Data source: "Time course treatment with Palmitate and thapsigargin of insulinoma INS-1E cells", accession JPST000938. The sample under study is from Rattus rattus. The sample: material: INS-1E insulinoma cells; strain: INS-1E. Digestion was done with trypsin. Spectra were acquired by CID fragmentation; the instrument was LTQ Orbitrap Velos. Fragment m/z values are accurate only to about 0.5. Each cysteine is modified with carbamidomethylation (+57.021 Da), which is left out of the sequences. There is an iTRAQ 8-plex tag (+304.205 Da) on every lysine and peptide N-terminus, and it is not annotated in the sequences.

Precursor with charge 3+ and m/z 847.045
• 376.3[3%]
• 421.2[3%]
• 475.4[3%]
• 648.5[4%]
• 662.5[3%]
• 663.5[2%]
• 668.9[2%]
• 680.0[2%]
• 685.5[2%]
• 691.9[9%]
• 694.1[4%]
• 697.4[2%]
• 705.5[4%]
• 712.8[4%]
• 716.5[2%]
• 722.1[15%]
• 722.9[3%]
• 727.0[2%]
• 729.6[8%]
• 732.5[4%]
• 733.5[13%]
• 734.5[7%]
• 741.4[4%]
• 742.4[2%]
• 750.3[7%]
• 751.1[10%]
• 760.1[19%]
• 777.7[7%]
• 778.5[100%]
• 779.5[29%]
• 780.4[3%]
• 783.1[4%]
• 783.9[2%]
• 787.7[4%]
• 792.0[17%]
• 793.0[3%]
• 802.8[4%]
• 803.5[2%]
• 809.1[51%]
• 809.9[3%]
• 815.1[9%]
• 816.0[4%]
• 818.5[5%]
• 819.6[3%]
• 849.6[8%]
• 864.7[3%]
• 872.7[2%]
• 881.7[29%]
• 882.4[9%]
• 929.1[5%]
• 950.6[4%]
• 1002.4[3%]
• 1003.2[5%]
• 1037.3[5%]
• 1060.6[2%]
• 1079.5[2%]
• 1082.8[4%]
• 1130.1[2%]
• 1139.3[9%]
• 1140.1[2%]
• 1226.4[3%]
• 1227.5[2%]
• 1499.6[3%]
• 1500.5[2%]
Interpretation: AVSTDPPHHDHNDEFCLM[Oxidation]P
Conf.: confident
Modifications: oxidation on M18
Formula: C101[13C]7H159N30[15N]O36S2
Calculated mass: 2538.1211 Da
Backbone bonds with an ion: 7 of 18
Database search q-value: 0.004
Fragment ions: {"475.4": "b2", "722.1": "y18+++ or b16+++", "760.1": "b17+++", "778.5": "b5", "779.5": "b5 isotope", "809.1": "b18+++", "864.7": "b13++", "881.7": "y14++", "929.1": "b14++", "1002.4": "b15++", "1139.3": "b17++"}